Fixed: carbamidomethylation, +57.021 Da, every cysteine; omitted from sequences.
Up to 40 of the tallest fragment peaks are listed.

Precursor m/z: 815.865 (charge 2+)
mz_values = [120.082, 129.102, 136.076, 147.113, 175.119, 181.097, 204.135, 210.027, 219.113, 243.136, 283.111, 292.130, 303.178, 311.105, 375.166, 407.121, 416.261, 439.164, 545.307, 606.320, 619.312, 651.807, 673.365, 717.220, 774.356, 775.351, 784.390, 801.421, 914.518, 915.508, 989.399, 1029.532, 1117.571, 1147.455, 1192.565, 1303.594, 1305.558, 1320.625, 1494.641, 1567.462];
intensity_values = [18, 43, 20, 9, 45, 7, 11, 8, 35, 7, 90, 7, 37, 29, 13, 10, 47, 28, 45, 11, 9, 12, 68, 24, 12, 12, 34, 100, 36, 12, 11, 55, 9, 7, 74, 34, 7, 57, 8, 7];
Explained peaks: [(175.12, "y1"), (303.18, "y2"), (416.26, "y3"), (545.31, "y4"), (673.37, "y5"), (801.42, "y6"), (914.52, "y7"), (1029.53, "y8"), (1192.57, "y9"), (1320.63, "y10"), (311.11, "b2"), (439.16, "b3"), (717.22, "b5"), (784.39, "y6-NH3"), (1303.59, "y10-NH3"), (651.81, "y10-H2O++"), (375.17, "b3-CH4SO"), (283.11, "a2"), (243.14, "EL internal"), (292.13, "YQ internal"), (407.12, "QM(diox)D internal"), (136.08, "immonium Y")]
Match: M(ox)YQM(diox)DIQQELQR
Chance of being right: 0.90
Modifications: oxidation on M1 and dioxidation on M4
Calculated mass: 1629.7127 Da
Explained intensity: 79%
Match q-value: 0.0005
Protein's organism: Homo sapiens
Order not fixed by the main ion series: M1-Y2

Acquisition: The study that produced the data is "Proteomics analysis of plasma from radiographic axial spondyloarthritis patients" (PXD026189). The material is from Homo sapiens. The sample: material: depleted plasma; treatment: adalimumab; clinical group: axial spondyloarthritis, non-responder. Enzyme used for proteolysis: trypsin. Instrument = Q Exactive HF.